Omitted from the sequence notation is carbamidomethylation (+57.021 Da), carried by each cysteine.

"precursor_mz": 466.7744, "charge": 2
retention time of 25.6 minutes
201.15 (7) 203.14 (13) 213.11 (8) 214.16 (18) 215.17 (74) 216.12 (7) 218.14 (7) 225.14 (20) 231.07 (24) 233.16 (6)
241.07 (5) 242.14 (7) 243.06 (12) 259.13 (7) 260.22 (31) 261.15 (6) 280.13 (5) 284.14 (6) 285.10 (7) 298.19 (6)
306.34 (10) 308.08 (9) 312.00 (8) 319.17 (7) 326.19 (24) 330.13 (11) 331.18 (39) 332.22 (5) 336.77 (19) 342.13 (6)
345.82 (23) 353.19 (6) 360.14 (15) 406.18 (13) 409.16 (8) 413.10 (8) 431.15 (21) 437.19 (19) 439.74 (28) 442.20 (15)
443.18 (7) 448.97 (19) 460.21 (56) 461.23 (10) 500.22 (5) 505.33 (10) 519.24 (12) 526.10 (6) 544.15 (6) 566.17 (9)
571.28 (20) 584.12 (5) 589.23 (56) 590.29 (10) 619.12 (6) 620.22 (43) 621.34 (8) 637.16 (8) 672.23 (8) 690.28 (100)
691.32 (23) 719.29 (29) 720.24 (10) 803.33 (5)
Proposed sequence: GGVVTISTAK [probable]
PTMs: none
Elemental formula: C40H73N11O14
Calculated monoisotopic mass: 931.5338 Da
Mass error: +0.4 ppm
Intensity explained: 19%
Cleavages seen: 6 of 9
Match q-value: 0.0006
From protein: Sporulation kinase C (kinC, P39764)
Location: 343-352
Species: Bacillus subtilis
Precursor neutral mass: 931.534 Da
Order not shown by the fragments: G1-V3, A9-K10
Fragment annotation: 214.16 b3+, 218.14 y2+, 260.22 y5++, 285.10 a4+, 319.17 y3+, 360.14 y7++, 406.18 y4+, 519.24 y5+, 620.22 y6+, 621.34 y6+ iso1, 719.29 y7+, 720.24 y7+ iso1

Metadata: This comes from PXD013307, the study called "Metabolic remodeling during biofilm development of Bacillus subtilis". The sample was obtained from Bacillus subtilis subsp. subtilis NCIB 3610 = ATCC 6051 = DSM 10. The sample: strain: NCIB 3610; material: pellicle biofilm cells; time: 32 h. Protease used: trypsin. Fragmentation was done with HCD. Fragment tolerance: 0.5 m/z.